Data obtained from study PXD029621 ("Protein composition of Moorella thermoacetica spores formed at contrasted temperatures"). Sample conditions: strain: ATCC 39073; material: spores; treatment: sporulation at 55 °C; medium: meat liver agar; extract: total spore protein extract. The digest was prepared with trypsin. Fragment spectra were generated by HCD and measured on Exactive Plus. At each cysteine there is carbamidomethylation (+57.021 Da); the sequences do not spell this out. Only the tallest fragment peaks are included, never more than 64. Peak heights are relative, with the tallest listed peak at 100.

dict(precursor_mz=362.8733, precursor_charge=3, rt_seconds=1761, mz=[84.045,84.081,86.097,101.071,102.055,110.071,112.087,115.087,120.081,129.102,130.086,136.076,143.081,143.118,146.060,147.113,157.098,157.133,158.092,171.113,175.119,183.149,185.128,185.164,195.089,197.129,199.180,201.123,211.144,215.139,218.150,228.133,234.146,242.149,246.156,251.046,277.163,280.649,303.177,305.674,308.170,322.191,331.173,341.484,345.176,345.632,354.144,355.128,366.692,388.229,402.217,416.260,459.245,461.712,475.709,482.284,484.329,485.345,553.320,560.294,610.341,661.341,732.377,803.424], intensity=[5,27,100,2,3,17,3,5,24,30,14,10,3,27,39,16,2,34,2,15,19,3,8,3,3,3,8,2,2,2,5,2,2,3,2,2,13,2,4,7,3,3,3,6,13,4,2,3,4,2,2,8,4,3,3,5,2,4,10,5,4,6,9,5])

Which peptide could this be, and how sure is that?
AIVAATTHFR [0.99]

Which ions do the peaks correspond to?
86.097 is imm(L/I); 110.071 is imm(H); 112.087 is imm(R-NH3); 115.087 is AA-CO internal; 120.081 is imm(F); 143.081 is AA internal; 143.118 is VA-CO internal; 157.133 is a2; 158.092 is y1-NH3; 171.113 is VA internal; 175.119 is y1; 185.128 is b2; 242.149 is VAA internal; 280.649 is y4(2+); 322.191 is y2; 331.173 is y5(2+); 345.176 is AATT internal; 366.692 is y6(2+); 459.245 is y3; 560.294 is y4; 661.341 is y5; 732.377 is y6

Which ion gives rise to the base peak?
The peak at m/z 86.097 comes from imm(L/I), that is, the immonium ion of leucine or isoleucine.